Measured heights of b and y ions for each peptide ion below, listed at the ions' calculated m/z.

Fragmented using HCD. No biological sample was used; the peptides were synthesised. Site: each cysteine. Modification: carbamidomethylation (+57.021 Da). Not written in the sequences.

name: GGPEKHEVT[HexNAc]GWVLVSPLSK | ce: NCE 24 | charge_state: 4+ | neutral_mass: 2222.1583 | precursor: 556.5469
147.113 -- 1.0 = y1 | 222.644 -- 6.0 = y4++ | 234.145 -- 8.0 = y2 | 266.160 -- 12.0 = y5++
315.695 -- 6.0 = y6++ | 347.229 -- 2.0 = y3 | 372.237 -- 12.0 = y7++ | 417.709 -- 4.0 = b8++
421.771 -- 2.0 = y8++ | 444.282 -- 32.0 = y4 | 461.218 -- 1.0 = b11+++ | 494.240 -- 5.0 = b12+++
514.811 -- 4.0 = y9++ | 531.314 -- 72.0 = y5 | 531.935 -- 5.0 = b13+++ | 626.320 -- 9.0 = b16+++
630.382 -- 100.0 = y6 | 691.323 -- 6.0 = b11++ | 740.857 -- 34.0 = b12++ | 743.466 -- 81.0 = y7
797.399 -- 20.0 = b13++ | 834.410 -- 5.0 = b8 | 842.535 -- 17.0 = y8 | 1085.635 -- 4.0 = y10

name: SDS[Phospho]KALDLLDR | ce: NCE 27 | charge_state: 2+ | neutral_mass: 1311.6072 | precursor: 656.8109
175.119 -- 24.0 = y1 | 203.066 -- 4.0 = b2 | 290.146 -- 10.0 = y2 | 370.065 -- 4.0 = b3
403.230 -- 13.0 = y3 | 472.282 -- 28.0 = y8++ | 498.160 -- 10.0 = b4 | 516.314 -- 49.0 = y4
555.781 -- 30.0 = y9++ | 569.197 -- 13.0 = b5 | 631.341 -- 46.0 = y5 | 682.281 -- 6.0 = b6
744.425 -- 74.0 = y6 | 797.308 -- 11.0 = b7 | 815.462 -- 100.0 = y7 | 910.392 -- 2.0 = b8
943.557 -- 13.0 = y8 | 1138.503 -- 4.0 = b10

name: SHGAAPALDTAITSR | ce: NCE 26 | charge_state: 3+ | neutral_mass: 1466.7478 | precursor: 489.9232
175.119 -- 3.0 = y1 | 225.098 -- 10.0 = b2 | 238.645 -- 2.0 = y4++ | 261.127 -- 18.0 = b6++
262.151 -- 8.0 = y2 | 282.120 -- 2.0 = b3 | 296.646 -- 8.0 = b7++ | 324.687 -- 5.0 = y6++
353.157 -- 6.0 = b4 | 353.188 -- 16.0 = b8++ | 363.199 -- 46.0 = y3 | 410.701 -- 11.0 = b9++
424.194 -- 37.0 = b5 | 461.225 -- 18.0 = b10++ | 476.283 -- 85.0 = y4 | 496.743 -- 2.0 = b11++
521.247 -- 3.0 = b6 | 522.788 -- 2.0 = y10++ | 547.320 -- 52.0 = y5 | 592.284 -- 100.0 = b7
603.809 -- 1.0 = b13++ | 648.367 -- 34.0 = y6 | 705.368 -- 23.0 = b8 | 763.394 -- 42.0 = y7
820.395 -- 18.0 = b9 | 876.479 -- 4.0 = y8 | 921.442 -- 2.0 = b10 | 947.516 -- 1.0 = y9
992.480 -- 5.0 = b11

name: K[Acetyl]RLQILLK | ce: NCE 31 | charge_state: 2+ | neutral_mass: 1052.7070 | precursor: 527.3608
147.113 -- 54.0 = y1 | 260.197 -- 47.0 = y2 | 284.682 -- 12.0 = b4++ | 341.224 -- 24.0 = b5++
373.281 -- 10.0 = y3 | 397.766 -- 15.0 = b6++ | 440.298 -- 2.0 = b3 | 454.308 -- 2.0 = b7++
486.365 -- 3.0 = y4 | 568.357 -- 32.0 = b4 | 681.441 -- 82.0 = b5 | 727.508 -- 2.0 = y6
794.525 -- 100.0 = b6 | 907.609 -- 68.0 = b7